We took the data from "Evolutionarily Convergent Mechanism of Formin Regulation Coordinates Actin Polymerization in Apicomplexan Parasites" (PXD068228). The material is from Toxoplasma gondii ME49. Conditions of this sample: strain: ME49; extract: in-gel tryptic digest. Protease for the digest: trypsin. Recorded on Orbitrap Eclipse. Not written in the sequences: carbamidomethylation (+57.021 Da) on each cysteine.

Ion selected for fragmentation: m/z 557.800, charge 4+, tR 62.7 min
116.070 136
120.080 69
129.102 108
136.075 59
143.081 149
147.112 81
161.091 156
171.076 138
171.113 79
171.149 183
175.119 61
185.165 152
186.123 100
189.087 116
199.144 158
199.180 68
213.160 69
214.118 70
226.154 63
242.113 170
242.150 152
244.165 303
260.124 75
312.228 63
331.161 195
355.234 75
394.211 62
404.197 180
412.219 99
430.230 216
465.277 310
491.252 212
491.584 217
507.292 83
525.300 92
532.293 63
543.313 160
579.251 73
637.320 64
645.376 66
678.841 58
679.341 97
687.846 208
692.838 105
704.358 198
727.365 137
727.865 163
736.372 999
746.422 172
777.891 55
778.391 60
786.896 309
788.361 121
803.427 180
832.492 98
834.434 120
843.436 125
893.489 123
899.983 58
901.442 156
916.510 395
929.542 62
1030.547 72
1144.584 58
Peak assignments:
| m/z | ion |
|---|---|
| 120.080 | Imm-F |
| 129.102 | y1-H2O |
| 143.081 | int AA |
| 147.112 | y1 |
| 161.091 | a2 |
| 171.076 | b2-H2O |
| 171.113 | int AV |
| 185.165 | int VI-CO |
| 189.087 | b2 |
| 213.160 | int VI |
| 226.154 | y2-H2O |
| 242.113 | b3-H2O |
| 242.150 | int AAV |
| 244.165 | y2 |
| 260.124 | b3 |
| 331.161 | b4 |
| 355.234 | int AAVI |
| 404.197 | y3 |
| 412.219 | b5-H2O |
| 430.230 | b5 |
| 491.252 | y12 3+ |
| 491.584 | y12 3+ iso1 |
| 525.300 | b6-H2O |
| 532.293 | y4 |
| 543.313 | b6 |
| 579.251 | int PTENH |
| 637.320 | y10 2+ |
| 645.376 | y5 |
| 678.841 | y11-H2O 2+ |
| 679.341 | y11-H2O 2+ iso1 |
| 687.846 | y11 2+ |
| 727.365 | y12-H2O 2+ |
| 727.865 | y12-NH3 2+ |
| 736.372 | y12 2+ |
| 746.422 | y6 |
| 777.891 | y13-H2O 2+ |
| 778.391 | y13-H2O 2+ iso1 |
| 786.896 | y13 2+ |
| 834.434 | y14-H2O 2+ |
| 843.436 | y14 2+ |
| 893.489 | y7 |
| 899.983 | y15 2+ |
| 1030.547 | y8 |
| 1144.584 | y9 |
Assignment: STAAVILTPTENHFTLKCPK
Certainty: 0.99
PTMs: only the fixed ones
Elemental formula: C99H162N26O30S
Monoisotopic mass: 2227.1671 Da
Explained intensity: 71%
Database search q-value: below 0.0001